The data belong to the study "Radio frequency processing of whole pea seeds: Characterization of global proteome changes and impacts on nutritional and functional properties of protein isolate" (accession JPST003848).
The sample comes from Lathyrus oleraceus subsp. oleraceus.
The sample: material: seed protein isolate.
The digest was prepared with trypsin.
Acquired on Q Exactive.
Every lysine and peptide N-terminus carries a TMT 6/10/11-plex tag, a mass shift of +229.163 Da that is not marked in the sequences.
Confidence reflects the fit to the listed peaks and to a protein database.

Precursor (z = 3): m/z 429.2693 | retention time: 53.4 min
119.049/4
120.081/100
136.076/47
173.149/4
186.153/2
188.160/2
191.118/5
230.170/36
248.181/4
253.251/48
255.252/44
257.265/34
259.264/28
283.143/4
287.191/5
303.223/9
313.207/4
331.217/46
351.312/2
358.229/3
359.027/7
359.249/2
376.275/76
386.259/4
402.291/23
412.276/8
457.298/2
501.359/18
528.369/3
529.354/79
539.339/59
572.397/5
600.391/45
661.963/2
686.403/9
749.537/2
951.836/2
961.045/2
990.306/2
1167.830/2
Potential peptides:
1. TVVAFYK [high, 95%]
PTMs: only the fixed ones
Elemental formula: C57[13C]8H102N10[15N]2O14
Monoisotopic mass: 1284.7848 Da
Mass error: +1.0 ppm
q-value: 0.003
Assignments: y1 at 376.275 | y2 at 539.339 | y3 at 686.403 | b1 at 331.217 | b3 at 529.354 | b4 at 600.391 | y1-NH3 at 359.249 | b2-H2O at 412.276 | a1 at 303.223 | a2 at 402.291 | a3 at 501.359 | a4 at 572.397 | imm F at 120.081 | imm Y at 136.076 | whole tag at 230.170